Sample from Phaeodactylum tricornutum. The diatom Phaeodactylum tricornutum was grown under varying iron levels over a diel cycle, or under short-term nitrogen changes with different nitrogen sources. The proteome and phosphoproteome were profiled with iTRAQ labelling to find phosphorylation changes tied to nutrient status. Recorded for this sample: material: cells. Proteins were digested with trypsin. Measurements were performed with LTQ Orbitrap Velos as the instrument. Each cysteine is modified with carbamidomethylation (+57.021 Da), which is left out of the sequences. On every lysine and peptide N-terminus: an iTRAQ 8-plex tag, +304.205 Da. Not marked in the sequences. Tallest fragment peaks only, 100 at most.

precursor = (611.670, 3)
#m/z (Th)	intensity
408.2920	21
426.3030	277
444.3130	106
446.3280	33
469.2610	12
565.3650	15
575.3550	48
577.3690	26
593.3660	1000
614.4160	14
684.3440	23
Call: LFPGAM[+15.9949]LVSGLDHR (confidence 60%)
Assigned peaks: 684.3440 is y(6), 565.3650 is b(2)